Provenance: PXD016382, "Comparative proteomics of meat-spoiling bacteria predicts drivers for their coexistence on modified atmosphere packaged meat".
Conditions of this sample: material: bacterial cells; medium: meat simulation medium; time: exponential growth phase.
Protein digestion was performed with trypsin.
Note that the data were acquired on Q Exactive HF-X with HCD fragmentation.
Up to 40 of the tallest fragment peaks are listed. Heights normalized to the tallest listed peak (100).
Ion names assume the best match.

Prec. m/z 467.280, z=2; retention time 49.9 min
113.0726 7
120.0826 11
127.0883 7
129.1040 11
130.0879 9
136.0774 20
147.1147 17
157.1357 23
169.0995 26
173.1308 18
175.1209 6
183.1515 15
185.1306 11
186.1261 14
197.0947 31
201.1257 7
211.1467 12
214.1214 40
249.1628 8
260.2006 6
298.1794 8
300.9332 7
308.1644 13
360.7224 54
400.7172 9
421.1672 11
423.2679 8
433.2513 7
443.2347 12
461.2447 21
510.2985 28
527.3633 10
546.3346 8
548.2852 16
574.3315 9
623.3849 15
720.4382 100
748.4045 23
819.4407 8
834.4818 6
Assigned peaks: y1-H2O = 129.1040; y1-NH3 = 130.0879; imm. Y = 136.0774; y1 = 147.1147; int LS-CO = 173.1308; int PL-CO = 183.1515; a2 = 186.1261; b2-NH3 = 197.0947; int LS = 201.1257; int PL = 211.1467; b2 = 214.1214; y2 = 260.2006; int PLS = 298.1794; y6++ = 360.7224; y3 = 423.2679; int PLSY = 461.2447; y4 = 510.2985; int PLSYI = 574.3315; y5 = 623.3849; y6 = 720.4382; y7 = 834.4818
Peptide candidates:
1. VNPLSYIK, firm
Chemical formula: C44H72N10O12
Calculated monoisotopic mass: 932.5331 Da
Bonds covered: 7 of 7
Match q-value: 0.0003
Order taken from the database: none